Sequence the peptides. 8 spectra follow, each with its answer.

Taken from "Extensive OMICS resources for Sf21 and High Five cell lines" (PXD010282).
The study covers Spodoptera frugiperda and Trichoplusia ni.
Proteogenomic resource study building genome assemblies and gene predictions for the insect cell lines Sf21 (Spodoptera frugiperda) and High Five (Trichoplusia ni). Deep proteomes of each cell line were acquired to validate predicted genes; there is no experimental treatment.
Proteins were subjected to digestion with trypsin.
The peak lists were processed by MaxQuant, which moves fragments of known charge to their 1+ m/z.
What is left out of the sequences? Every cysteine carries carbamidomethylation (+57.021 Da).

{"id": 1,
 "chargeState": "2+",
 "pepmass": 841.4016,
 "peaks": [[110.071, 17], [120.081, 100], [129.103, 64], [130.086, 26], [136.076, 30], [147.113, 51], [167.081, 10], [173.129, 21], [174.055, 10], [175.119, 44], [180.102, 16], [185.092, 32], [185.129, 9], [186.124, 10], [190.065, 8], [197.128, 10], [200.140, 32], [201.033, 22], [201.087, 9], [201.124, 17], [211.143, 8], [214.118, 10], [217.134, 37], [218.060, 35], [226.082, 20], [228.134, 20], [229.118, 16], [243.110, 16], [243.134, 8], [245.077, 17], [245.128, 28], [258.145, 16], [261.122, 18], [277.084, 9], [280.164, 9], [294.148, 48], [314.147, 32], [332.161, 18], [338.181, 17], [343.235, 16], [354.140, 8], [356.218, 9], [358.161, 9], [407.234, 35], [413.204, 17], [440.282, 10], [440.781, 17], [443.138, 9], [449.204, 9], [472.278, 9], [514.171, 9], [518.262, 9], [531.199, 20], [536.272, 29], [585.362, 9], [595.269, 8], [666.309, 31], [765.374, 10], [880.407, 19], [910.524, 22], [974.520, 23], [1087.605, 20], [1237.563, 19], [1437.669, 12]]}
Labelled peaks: 147.11 y1+, 294.15 y2+, 407.23 y3+, 536.27 y4+, 218.06 b2+, 531.20 b5+, 129.10 y1-H2O+, 130.09 y1-NH3+, 343.24 y3-CH4SO+, 472.28 y4-CH4SO+, 518.26 y4-H2O+, 585.36 y5-CH4SO+, 974.52 y8-CH4SO+, 1087.61 y9-CH4SO+, 443.14 b4-NH3+, 514.17 b5-NH3+, 190.07 a2+, 314.15 internal QNA, 356.22 internal ELL
Rank 1: GCQNALM(ox)ELLELM(ox)K
How sure: 0.90

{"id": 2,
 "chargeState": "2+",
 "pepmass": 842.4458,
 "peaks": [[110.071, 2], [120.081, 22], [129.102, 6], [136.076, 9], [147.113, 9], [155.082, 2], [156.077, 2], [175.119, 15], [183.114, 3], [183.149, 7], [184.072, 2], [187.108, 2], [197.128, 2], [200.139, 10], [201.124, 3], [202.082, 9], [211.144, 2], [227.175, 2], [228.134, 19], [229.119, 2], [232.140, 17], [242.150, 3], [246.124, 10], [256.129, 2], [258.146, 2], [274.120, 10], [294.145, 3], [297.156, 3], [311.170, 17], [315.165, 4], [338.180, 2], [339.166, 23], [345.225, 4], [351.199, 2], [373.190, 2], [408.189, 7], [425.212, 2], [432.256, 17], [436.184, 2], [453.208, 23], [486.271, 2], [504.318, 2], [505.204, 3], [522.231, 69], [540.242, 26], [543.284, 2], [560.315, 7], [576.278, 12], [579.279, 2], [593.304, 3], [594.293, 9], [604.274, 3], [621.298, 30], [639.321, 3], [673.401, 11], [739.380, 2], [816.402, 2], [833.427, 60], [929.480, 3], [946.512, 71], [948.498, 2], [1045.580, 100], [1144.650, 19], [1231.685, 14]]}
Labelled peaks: 175.12 y1+, 232.14 y2+, 345.23 y3+, 432.26 y4+, 560.32 y5+, 673.40 y6+, 833.43 y7+, 946.51 y8+, 1045.58 y9+, 1144.65 y10+, 1231.69 y11+, 339.17 b3+, 453.21 b4+, 540.24 b5+, 543.28 y5-NH3+, 816.40 y7-NH3+, 929.48 y8-NH3+, 436.18 b4-NH3+, 522.23 b5-H2O+, 621.30 b6-H2O+, 311.17 a3+, 425.21 a4+, 183.11 internal SL-H2O, 184.07 internal NS-H2O, 187.11 internal SV, 200.14 internal NL-CO, 201.12 internal SL, 202.08 internal NS, 228.13 internal NL, 242.15 internal LQ, 258.15 internal SLG, 274.12 internal IC, 297.16 internal LNS-H2O, 315.17 internal LNS, 373.19 internal VIC, 486.27 internal VICL
Rank 1: (pyro)-QNLNSVVICLQSLGR
How sure: 0.99

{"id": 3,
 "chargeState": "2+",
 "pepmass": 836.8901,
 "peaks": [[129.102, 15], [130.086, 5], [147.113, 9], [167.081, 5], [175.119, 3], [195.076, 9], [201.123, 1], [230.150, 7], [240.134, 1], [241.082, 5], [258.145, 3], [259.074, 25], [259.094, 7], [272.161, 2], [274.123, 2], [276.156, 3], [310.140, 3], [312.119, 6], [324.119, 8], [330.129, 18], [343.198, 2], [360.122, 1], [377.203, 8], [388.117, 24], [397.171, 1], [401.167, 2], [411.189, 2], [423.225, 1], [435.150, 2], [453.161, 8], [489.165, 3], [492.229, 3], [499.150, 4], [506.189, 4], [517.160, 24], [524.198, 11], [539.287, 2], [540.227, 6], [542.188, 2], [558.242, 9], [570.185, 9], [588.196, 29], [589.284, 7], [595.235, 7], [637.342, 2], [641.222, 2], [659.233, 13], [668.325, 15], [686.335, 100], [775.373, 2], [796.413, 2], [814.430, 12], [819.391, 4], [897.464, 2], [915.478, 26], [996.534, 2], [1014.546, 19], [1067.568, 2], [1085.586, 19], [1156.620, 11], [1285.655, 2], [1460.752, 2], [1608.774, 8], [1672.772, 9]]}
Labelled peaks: 147.11 y1+, 276.16 y2+, 377.20 y3+, 492.23 y4+, 589.28 y5+, 686.34 y6+, 814.43 y7+, 915.48 y8+, 1014.55 y9+, 1085.59 y10+, 1156.62 y11+, 1285.66 y12+, 259.07 b2+, 388.12 b3+, 517.16 b4+, 588.20 b5+, 659.23 b6+, 129.10 y1-H2O+, 130.09 y1-NH3+, 258.15 y2-H2O+, 668.33 y6-H2O+, 796.41 y7-H2O+, 897.46 y8-H2O+, 996.53 y9-H2O+, 1067.57 y10-H2O+, 195.08 b2-CH4SO+, 324.12 b3-CH4SO+, 453.16 b4-CH4SO+, 499.15 b4-H2O+, 524.20 b5-CH4SO+, 570.19 b5-H2O+, 595.24 b6-CH4SO+, 641.22 b6-H2O+, 360.12 a3+, 489.17 a4+, 1672.77 p+, 201.12 internal VT, 230.15 internal TK, 241.08 internal EE-H2O, 259.09 internal EE, 272.16 internal AVT, 310.14 internal PPD, 312.12 internal EEA-H2O, 330.13 internal EEA, 343.20 internal AAVT, 401.17 internal EEAA, 411.19 internal PPDT, 540.23 internal PPDTE
Rank 1: (pyro)-QM(ox)EEAAVTKPPDTEK
How sure: 0.99

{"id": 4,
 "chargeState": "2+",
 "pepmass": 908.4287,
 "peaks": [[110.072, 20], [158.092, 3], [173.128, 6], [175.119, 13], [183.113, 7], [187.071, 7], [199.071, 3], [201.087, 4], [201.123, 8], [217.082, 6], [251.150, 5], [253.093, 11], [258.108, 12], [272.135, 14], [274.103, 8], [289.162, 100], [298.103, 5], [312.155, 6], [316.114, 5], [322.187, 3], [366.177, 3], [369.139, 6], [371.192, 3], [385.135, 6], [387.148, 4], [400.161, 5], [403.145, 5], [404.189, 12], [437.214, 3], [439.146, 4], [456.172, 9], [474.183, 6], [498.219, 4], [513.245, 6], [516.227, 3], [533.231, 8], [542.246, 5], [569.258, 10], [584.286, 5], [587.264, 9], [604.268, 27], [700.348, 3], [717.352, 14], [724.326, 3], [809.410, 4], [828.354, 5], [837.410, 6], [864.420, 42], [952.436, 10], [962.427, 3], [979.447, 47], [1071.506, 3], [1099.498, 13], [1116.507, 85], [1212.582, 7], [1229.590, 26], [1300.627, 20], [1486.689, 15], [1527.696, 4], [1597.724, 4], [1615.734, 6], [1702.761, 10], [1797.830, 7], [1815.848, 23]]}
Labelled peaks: 175.12 y1+, 289.16 y2+, 404.19 y3+, 533.23 y4+, 604.27 y5+, 717.35 y6+, 864.42 y7+, 979.45 y8+, 1116.51 y9+, 1229.59 y10+, 1300.63 y11+, 1486.69 y13+, 1615.73 y14+, 1702.76 y15+, 201.12 b2+, 516.23 b5+, 587.26 b6+, 700.35 b7+, 837.41 b8+, 952.44 b9+, 1099.50 b10+, 1212.58 b11+, 1527.70 b14+, 158.09 y1-NH3+, 272.14 y2-NH3+, 962.43 y8-NH3+, 1597.72 y14-H2O+, 183.11 b2-H2O+, 312.16 b3-H2O+, 498.22 b5-H2O+, 569.26 b6-H2O+, 173.13 a2+, 809.41 a8+, 1071.51 a10+, 1815.85 p+, 187.07 internal EG, 199.07 internal SE-H2O, 201.09 internal EA, 217.08 internal SE, 251.15 internal LH, 253.09 internal HD, 258.11 internal GEA, 274.10 internal SEG, 298.10 internal EGE-H2O, 316.11 internal EGE, 322.19 internal ALH, 366.18 internal LHD, 371.19 internal GEAL, 387.15 internal EGEA, 400.16 internal HDF, 403.15 internal SEGE, 437.21 internal ALHD, 513.25 internal LHDF, 110.07 Imm-H
Rank 1: LSEGEALHDFIAEDNR
How sure: 0.99

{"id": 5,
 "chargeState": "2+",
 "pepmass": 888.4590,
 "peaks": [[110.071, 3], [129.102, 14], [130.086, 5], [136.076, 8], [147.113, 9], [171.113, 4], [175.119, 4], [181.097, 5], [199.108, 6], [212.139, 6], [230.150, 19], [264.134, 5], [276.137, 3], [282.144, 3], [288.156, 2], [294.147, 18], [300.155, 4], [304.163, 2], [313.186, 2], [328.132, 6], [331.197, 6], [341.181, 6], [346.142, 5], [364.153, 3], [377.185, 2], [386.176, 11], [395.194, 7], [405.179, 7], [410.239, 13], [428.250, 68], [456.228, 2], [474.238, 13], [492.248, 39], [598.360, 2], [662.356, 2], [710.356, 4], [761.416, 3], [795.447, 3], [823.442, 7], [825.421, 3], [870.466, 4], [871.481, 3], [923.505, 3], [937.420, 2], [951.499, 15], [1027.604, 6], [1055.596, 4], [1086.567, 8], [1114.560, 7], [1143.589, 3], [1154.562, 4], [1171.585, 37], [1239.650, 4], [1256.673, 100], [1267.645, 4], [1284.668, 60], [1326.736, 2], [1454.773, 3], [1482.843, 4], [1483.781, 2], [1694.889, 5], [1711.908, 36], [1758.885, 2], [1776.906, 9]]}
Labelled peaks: 147.11 y1+, 294.15 y2+, 395.19 y3+, 492.25 y4+, 662.36 y6+, 825.42 y7+, 386.18 b3+, 710.36 b7+, 823.44 b8+, 951.50 b9+, 1114.56 b10+, 1171.59 b11+, 1284.67 b12+, 129.10 y1-H2O+, 130.09 y1-NH3+, 230.15 y2-CH4SO+, 276.14 y2-H2O+, 331.20 y3-CH4SO+, 377.19 y3-H2O+, 428.25 y4-CH4SO+, 474.24 y4-H2O+, 761.42 y7-CH4SO+, 1326.74 y13-CH4SO+, 1482.84 y14-CH4SO+, 1154.56 b11-NH3+, 1267.65 b12-NH3+, 795.45 a8+, 923.51 a9+, 1086.57 a10+, 1143.59 a11+, 1256.67 a12+, 328.13 internal PTM(ox)-H2O, 346.14 internal PTM(ox), 136.08 Imm-Y
Rank 1: NDRPGGLLQYGIPTM(ox)K
How sure: 0.99

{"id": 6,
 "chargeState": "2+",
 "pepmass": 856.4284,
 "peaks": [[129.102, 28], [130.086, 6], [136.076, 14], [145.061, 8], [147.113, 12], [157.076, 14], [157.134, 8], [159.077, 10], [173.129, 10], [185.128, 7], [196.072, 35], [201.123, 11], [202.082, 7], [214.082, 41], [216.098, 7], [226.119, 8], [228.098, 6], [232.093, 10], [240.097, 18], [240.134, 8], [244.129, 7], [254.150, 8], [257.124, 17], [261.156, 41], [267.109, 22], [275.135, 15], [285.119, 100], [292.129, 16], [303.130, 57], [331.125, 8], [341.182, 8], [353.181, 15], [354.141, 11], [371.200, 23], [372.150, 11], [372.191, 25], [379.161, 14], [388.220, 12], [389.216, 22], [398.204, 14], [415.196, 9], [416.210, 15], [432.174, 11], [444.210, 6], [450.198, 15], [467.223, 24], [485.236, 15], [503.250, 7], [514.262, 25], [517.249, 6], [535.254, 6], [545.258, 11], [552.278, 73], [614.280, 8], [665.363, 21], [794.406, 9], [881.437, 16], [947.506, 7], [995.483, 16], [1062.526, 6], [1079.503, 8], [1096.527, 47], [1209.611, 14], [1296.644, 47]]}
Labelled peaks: 147.11 y1+, 261.16 y2+, 389.22 y3+, 552.28 y4+, 665.36 y5+, 794.41 y6+, 881.44 y7+, 995.48 y8+, 1096.53 y9+, 1209.61 y10+, 1296.64 y11+, 145.06 b2+, 232.09 b3+, 303.13 b4+, 416.21 b5+, 503.25 b6+, 129.10 y1-H2O+, 130.09 y1-NH3+, 244.13 y2-NH3+, 372.19 y3-NH3+, 535.25 y4-NH3+, 1079.50 y9-NH3+, 214.08 b3-H2O+, 285.12 b4-H2O+, 398.20 b5-H2O+, 485.24 b6-H2O+, 275.14 a4+, 388.22 a5+, 157.13 internal AI-CO, 159.08 internal SA, 173.13 internal IS-CO, 185.13 internal AI, 201.12 internal IS, 202.08 internal NS, 216.10 internal TN, 292.13 internal YQ, 331.13 internal NSE, 432.17 internal TNSE, 444.21 internal NSEI, 136.08 Imm-Y
Rank 1: GSSAISITNSEIYQNK
How sure: 0.99

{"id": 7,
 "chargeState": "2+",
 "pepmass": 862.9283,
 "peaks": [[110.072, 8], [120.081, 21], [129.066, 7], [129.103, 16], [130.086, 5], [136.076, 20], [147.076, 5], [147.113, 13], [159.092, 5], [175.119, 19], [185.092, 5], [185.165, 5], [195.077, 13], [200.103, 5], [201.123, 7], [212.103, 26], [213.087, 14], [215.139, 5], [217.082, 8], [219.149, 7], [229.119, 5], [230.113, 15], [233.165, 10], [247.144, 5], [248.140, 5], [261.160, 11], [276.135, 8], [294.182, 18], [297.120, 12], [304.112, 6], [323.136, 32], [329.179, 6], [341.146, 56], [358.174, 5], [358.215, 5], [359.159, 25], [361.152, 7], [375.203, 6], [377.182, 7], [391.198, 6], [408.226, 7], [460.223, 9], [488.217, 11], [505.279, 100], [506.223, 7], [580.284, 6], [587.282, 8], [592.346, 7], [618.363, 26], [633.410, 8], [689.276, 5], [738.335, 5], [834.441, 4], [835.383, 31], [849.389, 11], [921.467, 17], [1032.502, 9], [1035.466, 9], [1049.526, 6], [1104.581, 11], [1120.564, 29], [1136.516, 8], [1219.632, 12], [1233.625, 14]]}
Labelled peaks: 147.11 y1+, 294.18 y2+, 408.23 y3+, 505.28 y4+, 618.36 y5+, 834.44 y7+, 921.47 y8+, 1049.53 y9+, 1120.56 y10+, 1219.63 y11+, 359.16 b3+, 506.22 b4+, 129.10 y1-H2O+, 130.09 y1-NH3+, 391.20 y3-NH3+, 1032.50 y9-NH3+, 213.09 b2-H2O+, 341.15 b3-H2O+, 488.22 b4-H2O+, 587.28 b5-H2O+, 200.10 internal AQ, 201.12 internal DL-CO, 212.10 internal PN, 217.08 internal TD, 219.15 internal FV-CO, 229.12 internal DL, 230.11 internal TQ, 247.14 internal FV, 248.14 internal QF-CO, 276.14 internal QF, 304.11 internal STD, 375.20 internal QFV, 377.18 internal TQF, 120.08 Imm-F
Rank 1: ETQFVAQSTDLPNFK
How sure: 0.99

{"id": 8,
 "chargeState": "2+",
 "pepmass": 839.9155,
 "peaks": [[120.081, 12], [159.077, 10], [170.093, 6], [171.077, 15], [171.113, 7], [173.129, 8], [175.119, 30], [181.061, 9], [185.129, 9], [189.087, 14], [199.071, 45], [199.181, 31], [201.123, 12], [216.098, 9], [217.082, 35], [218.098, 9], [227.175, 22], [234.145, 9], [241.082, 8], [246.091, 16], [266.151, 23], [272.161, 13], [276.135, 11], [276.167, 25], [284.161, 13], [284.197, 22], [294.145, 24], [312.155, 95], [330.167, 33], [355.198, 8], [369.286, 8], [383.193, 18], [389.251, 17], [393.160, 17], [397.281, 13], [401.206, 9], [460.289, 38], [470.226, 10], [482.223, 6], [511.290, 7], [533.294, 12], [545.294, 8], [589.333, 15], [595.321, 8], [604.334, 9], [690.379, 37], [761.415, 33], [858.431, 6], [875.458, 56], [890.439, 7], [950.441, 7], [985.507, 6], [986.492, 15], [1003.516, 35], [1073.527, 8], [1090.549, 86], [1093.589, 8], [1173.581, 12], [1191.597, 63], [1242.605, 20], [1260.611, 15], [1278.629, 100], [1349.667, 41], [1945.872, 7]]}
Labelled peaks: 175.12 y1+, 276.17 y2+, 389.25 y3+, 460.29 y4+, 589.33 y5+, 690.38 y6+, 761.42 y7+, 875.46 y8+, 1003.52 y9+, 1090.55 y10+, 1191.60 y11+, 1278.63 y12+, 1349.67 y13+, 217.08 b2+, 330.17 b3+, 401.21 b4+, 858.43 y8-NH3+, 985.51 y9-H2O+, 986.49 y9-NH3+, 1073.53 y10-NH3+, 1173.58 y11-H2O+, 1260.61 y12-H2O+, 199.07 b2-H2O+, 312.16 b3-H2O+, 383.19 b4-H2O+, 470.23 b5-H2O+, 189.09 a2+, 159.08 internal AS, 173.13 internal SL-CO, 185.13 internal LA, 201.12 internal SL, 216.10 internal SQ, 272.16 internal SLA
Rank 1: ESLASTSQNATEALTR
How sure: 0.99